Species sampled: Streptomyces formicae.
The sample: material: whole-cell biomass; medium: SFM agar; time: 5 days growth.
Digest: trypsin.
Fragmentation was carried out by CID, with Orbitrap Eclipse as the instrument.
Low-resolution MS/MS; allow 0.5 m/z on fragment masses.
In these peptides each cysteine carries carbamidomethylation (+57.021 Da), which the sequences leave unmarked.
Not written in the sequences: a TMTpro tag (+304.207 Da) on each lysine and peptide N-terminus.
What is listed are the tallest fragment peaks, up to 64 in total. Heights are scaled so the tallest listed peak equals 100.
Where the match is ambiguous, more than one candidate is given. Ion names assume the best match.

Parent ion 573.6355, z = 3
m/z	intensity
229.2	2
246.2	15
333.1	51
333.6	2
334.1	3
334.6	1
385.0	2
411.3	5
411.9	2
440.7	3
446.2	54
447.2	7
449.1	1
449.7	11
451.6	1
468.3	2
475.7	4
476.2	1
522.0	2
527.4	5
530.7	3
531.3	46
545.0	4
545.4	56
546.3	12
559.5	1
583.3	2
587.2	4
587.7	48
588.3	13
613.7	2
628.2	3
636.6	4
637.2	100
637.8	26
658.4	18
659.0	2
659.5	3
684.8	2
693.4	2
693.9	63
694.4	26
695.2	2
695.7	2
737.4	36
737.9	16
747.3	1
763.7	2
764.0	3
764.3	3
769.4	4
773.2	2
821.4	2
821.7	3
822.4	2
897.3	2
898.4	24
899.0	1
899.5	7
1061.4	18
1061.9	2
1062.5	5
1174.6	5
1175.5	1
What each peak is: b(8)^2 at 637.2; b(9)^2 at 693.9; y(5) at 545.4; y(4) at 446.2; y(3) at 333.1; b(7)^2 at 587.7; b(6)^2 at 531.3; b(10)^2 at 737.4; b(5) at 898.4; y(6) at 658.4; b(6) at 1061.4; y(2) at 246.2; y(5) M+1 at 546.3; b(5)^2 at 449.7; y(4) M+1 at 447.2; b(7) at 1174.6; y(7)^2 at 411.3; y(5)-H2O at 527.4; b(4) at 769.4; y(8)^2 at 475.7; b(8)-H2O^2 at 628.2; b(11)-H2O^2 at 764.0; b(1) at 468.3; b(7) M+1 at 1175.5
Match: YN(+0.98)GEEYLVLSAR, probability 0.98
Modifications: deamidation on N2; Monoisotopic mass: 1717.8848 Da; Precursor error: -0.0 ppm; Explained intensity: 78%; Bonds covered: 8 of 11; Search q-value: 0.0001; From protein: Co-chaperonin GroES (groES, A0A291QE72); Residues whose order the peaks leave open: N2-E4, A11-R12